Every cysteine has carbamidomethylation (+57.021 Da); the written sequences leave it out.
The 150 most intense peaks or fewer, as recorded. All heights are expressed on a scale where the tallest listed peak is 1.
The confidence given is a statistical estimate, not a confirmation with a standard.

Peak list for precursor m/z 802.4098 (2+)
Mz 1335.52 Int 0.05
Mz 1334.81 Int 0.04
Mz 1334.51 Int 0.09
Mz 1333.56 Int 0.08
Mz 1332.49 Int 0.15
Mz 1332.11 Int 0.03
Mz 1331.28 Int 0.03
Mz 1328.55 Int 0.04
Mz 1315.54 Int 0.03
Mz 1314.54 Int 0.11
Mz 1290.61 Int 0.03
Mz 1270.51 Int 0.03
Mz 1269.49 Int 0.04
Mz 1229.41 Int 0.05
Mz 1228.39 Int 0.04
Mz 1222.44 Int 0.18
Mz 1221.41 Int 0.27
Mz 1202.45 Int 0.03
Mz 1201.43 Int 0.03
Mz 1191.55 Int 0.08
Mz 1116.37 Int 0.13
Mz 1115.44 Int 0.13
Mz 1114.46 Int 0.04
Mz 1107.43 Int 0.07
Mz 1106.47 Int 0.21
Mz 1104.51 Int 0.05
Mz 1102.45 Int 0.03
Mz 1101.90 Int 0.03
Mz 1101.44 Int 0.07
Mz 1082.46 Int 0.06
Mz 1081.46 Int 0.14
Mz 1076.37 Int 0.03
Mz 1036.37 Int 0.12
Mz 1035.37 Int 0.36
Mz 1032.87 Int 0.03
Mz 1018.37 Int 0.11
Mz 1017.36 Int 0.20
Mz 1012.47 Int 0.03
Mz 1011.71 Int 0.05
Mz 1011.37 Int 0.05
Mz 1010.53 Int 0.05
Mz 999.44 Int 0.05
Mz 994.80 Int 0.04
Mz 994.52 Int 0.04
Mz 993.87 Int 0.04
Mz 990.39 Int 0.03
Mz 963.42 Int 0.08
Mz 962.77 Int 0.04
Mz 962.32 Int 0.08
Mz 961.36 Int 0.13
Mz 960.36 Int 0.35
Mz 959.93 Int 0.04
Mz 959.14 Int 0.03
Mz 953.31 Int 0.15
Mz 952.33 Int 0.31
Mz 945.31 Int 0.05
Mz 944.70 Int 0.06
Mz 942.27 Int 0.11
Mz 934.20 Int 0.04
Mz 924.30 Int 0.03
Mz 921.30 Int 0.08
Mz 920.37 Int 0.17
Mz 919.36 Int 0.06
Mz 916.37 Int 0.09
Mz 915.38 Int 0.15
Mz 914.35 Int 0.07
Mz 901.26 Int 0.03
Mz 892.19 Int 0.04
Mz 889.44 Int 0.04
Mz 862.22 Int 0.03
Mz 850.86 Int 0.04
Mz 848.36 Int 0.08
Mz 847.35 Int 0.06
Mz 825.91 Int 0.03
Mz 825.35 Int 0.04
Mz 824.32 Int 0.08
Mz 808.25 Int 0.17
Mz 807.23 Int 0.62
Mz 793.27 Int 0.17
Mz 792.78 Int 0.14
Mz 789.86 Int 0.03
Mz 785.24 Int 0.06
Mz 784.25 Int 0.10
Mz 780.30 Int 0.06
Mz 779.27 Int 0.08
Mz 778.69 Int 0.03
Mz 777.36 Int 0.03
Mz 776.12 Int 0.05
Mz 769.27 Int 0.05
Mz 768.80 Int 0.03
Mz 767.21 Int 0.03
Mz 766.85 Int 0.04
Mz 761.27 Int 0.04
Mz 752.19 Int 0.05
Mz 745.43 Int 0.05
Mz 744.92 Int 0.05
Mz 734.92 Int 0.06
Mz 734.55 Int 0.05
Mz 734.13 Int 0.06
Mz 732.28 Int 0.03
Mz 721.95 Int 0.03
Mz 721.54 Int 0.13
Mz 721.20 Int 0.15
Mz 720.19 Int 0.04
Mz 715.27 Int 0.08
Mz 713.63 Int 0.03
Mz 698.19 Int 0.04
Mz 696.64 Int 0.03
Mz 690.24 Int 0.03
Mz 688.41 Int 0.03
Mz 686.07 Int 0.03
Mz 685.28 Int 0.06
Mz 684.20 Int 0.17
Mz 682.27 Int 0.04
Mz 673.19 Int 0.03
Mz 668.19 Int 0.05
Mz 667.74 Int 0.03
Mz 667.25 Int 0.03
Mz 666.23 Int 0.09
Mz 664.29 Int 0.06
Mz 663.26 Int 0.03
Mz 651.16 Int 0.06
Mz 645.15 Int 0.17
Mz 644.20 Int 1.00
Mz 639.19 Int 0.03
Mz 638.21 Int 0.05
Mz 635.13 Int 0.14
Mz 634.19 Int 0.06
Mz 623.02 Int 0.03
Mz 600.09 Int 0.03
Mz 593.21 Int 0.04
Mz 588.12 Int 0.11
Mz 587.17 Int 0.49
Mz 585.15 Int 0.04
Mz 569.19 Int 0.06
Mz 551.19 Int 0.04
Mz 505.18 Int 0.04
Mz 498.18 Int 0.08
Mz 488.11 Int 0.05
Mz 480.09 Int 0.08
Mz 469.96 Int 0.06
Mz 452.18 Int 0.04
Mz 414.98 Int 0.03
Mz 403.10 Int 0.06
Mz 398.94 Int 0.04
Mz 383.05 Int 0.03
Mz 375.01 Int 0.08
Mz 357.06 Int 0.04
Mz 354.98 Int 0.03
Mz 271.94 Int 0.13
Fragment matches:
  271.94 y2
  403.10 y3
  587.17 y5
  644.20 y6
  807.23 y7
  920.37 y8
  1035.37 y9
  1106.47 y10
  1221.41 y11
  1334.51 y12
  383.05 b4
  498.18 b5
  684.20 b7
  960.36 b9
  1017.36 b10
  1114.46 b11
  1201.43 b12
  1332.49 b13
  480.09 b5-H2O
  551.19 b6-H2O
  666.23 b7-H2O
  779.27 b8-H2O
  942.27 b9-H2O
  999.44 b10-H2O
  1314.54 b13-H2O
  793.27 parent-H2O^2
  588.12 y5 13C
  645.15 y6 13C
  667.25 b7-H2O 13C
  685.28 b7 13C
  808.25 y7 13C
  921.30 y8 13C
  961.36 b9 13C
  1036.37 y9 13C
  1107.43 y10 13C
  1202.45 b12 13C
  1222.44 y11 13C
  1315.54 b13-H2O 13C
  1333.56 b13 13C
Candidate: VGILDADIYGPSMPR [almost certain, 99%]
Formula: C71H114N18O22S | Matched intensity: 51% | Residues the ladder does not order: V1-I3, P14-R15

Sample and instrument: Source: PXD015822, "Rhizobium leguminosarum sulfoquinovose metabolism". The origin of the sample is Rhizobium cf. leguminosarum. The sample: material: whole cell lysate; treatment: sulfoquinovose. The peptides come from proteins digested with trypsin. The mass spectrometer used was LTQ Orbitrap Elite, with CID as the fragmentation method. Fragments were measured at unit resolution, so match them within 0.5 m/z.